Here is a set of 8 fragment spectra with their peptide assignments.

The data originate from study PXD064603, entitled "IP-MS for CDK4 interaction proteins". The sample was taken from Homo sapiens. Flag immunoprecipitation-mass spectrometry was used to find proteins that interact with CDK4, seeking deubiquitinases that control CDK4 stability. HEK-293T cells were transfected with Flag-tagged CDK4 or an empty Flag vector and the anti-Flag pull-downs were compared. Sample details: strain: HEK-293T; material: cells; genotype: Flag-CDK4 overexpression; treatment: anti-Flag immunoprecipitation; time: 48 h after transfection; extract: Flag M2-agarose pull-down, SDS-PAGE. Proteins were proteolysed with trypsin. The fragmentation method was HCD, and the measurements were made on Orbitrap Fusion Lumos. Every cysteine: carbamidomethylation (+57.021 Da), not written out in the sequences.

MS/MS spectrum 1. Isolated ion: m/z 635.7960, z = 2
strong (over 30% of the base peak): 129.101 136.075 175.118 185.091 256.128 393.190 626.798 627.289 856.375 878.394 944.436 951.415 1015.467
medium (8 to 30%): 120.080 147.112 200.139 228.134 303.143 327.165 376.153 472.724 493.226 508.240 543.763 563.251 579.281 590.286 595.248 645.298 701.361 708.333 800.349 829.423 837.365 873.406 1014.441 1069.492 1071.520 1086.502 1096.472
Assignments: {"136.075": "imm. Y", "175.118": "y1", "303.143": "b2-NH3", "393.190": "y3", "563.251": "b4", "595.248": "y5", "708.333": "y6", "837.365": "y7", "878.394": "b7", "951.415": "y8", "1096.472": "b9"}
Proposed sequence: YRNELSDMSR - 99%
Elemental formula: C51H83N17O19S
Backbone bonds with an ion: 6 of 9

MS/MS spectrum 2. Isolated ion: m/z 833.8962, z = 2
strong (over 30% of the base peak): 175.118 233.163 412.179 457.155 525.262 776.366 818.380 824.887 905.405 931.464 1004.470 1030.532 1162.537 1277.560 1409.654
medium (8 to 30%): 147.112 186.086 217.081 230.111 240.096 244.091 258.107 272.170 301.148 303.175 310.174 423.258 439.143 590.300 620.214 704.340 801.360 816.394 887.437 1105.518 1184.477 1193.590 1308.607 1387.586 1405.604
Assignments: {"175.118": "y1", "217.081": "int. TD", "230.111": "a2", "240.096": "b2-H2O", "258.107": "b2", "272.170": "y2", "457.155": "b4-NH3", "590.300": "y5", "620.214": "b5-NH3", "704.340": "y6", "801.360": "y7-NH3", "818.380": "y7", "824.887": "precursor-H2O(2+)", "931.464": "y8", "1030.532": "y9", "1193.590": "y10", "1308.607": "y11", "1409.654": "y12"}
Proposed sequence: QETDYVLNNGFNPR - 99%
Elemental formula: C72H107N21O25
Backbone bonds with an ion: 10 of 13

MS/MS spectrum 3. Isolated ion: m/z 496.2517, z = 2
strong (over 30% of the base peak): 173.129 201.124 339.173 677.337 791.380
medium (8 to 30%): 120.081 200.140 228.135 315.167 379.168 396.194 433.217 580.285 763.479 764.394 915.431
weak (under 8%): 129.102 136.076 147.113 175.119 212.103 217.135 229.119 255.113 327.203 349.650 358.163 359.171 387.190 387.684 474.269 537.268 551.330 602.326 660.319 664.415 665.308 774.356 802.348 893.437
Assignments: {"120.081": "imm. F", "173.129": "a2", "175.119": "y1", "200.140": "int. IN-CO", "201.124": "b2", "212.103": "int. NP", "228.135": "int. IN", "315.167": "b3", "339.173": "y6(2+)", "359.171": "y3-NH3", "387.190": "y7-H2O(2+)", "387.684": "y7-NH3(2+)", "396.194": "y7(2+)", "433.217": "y4", "580.285": "y5", "677.337": "y6", "774.356": "y7-NH3", "791.380": "y7"}
Proposed sequence: SINPFGNSR - 99%
Elemental formula: C42H66N14O14
Backbone bonds with an ion: 5 of 8

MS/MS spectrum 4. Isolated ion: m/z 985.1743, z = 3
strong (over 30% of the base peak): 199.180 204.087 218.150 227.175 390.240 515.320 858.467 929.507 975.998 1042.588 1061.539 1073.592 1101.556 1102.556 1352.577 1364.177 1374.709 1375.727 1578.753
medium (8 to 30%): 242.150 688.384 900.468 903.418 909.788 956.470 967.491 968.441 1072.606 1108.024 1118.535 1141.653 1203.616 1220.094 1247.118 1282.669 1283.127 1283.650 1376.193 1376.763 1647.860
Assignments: {"199.180": "a2", "218.150": "y2", "227.175": "b2", "242.150": "int. LAG", "390.240": "b3", "515.320": "y5", "688.384": "y14(2+)", "858.467": "y9", "909.788": "y26(3+)", "929.507": "y10", "956.470": "b17(2+)", "1042.588": "y11", "1118.535": "y21(2+)", "1141.653": "y12", "1203.616": "y23(2+)", "1220.094": "b23(2+)", "1247.118": "y24(2+)", "1364.177": "y26(2+)", "1578.753": "b14"}
Proposed sequence: IIYASGLDSHYQTEPHVLAGTANPTVAK - 90%
Elemental formula: C132H205N35O42
Backbone bonds with an ion: 12 of 27

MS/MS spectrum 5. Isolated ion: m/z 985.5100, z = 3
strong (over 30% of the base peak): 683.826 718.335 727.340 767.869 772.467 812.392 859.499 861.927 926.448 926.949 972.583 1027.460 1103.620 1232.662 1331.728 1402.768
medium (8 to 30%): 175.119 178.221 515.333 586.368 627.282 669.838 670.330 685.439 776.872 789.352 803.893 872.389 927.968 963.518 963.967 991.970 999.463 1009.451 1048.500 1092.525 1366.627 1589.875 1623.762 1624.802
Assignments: {"175.119": "y1", "515.333": "y4", "586.368": "y5", "627.282": "b11(2+)", "683.826": "b12(2+)", "685.439": "y6", "718.335": "b13-H2O(2+)", "727.340": "b13(2+)", "767.869": "b14-H2O(2+)", "772.467": "y7", "776.872": "b14(2+)", "789.352": "b7", "812.392": "b15(2+)", "859.499": "y8", "861.927": "b16(2+)", "872.389": "b8-H2O", "926.448": "b17(2+)", "926.949": "b17(2+) isotope", "972.583": "y9", "991.970": "b18(2+)", "999.463": "a9", "1009.451": "b9-H2O", "1027.460": "b9", "1048.500": "b19(2+)", "1103.620": "y10", "1232.662": "y11", "1331.728": "y12", "1366.627": "b12", "1402.768": "y13", "1623.762": "b15"}
Proposed sequence: [Gln->pyro-Glu]-QSPEHNLTHPELSVAVEMLSSVALINR - 99%
Elemental formula: C128H208N36O42S
Backbone bonds with an ion: 16 of 26

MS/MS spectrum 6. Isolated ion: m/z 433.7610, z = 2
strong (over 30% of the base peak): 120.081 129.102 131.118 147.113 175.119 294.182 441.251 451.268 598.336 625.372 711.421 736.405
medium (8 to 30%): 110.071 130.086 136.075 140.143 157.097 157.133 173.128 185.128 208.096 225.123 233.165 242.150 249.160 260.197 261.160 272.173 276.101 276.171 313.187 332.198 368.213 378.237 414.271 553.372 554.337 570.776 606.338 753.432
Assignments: {"120.081": "imm. F", "129.102": "y1-H2O", "130.086": "y1-NH3", "147.113": "y1", "157.133": "int. AL-CO", "185.128": "int. AL", "225.123": "b2-NH3", "233.165": "int. LF-CO", "242.150": "b2", "261.160": "int. LF", "276.171": "y2-H2O", "294.182": "y2", "313.187": "b3", "332.198": "int. ALF", "441.251": "y3", "554.337": "y4", "625.372": "y5", "736.405": "y6-NH3", "753.432": "y6"}
Proposed sequence: LQALFFK - 99%
Elemental formula: C44H67N9O9
Backbone bonds with an ion: 6 of 6

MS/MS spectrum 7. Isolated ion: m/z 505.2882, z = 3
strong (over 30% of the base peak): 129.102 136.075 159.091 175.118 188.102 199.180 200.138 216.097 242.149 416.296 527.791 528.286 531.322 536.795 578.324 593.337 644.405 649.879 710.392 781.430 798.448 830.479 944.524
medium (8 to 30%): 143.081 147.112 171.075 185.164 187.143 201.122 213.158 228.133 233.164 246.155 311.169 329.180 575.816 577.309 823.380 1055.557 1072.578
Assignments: {"159.091": "imm. W", "175.118": "y1", "188.102": "a2", "200.138": "y3-NH3(2+)", "216.097": "b2", "242.149": "int. LQ", "311.169": "b3-H2O", "329.180": "b3", "416.296": "y3", "527.791": "y8-H2O(2+)", "528.286": "y8-NH3(2+)", "531.322": "y4", "536.795": "y8(2+)", "593.337": "y9(2+)", "644.405": "y5", "649.879": "y10(2+)", "830.479": "y6", "944.524": "y7", "1055.557": "y8-NH3", "1072.578": "y8"}
Proposed sequence: NTLLQNWLDIKR - 99%
Elemental formula: C68H112N20O19
Backbone bonds with an ion: 9 of 11

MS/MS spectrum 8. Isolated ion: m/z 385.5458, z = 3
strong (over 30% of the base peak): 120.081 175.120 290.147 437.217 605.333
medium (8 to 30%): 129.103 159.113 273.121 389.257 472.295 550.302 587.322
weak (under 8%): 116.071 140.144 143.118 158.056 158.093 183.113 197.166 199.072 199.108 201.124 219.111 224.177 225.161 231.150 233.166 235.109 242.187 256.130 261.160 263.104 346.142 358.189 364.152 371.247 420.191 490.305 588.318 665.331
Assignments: {"120.081": "imm. F", "158.093": "y1-NH3", "175.120": "y1", "219.111": "y3(2+)", "224.177": "b2-H2O", "225.161": "b2-NH3", "233.166": "int. LF-CO", "235.109": "int. FD-CO", "242.187": "b2", "256.130": "y6(3+)", "261.160": "int. LF", "263.104": "int. FD", "273.121": "y2-NH3", "290.147": "y2", "346.142": "int. FTD-H2O", "364.152": "int. FTD", "371.247": "b3-H2O", "389.257": "b3", "420.191": "y3-NH3", "437.217": "y3", "472.295": "b4-H2O", "490.305": "b4", "550.302": "y4", "587.322": "b5-H2O", "605.333": "b5", "665.331": "y5"}
Proposed sequence: KLFTDLFDR - 99%
Elemental formula: C54H83N13O15
Backbone bonds with an ion: 7 of 8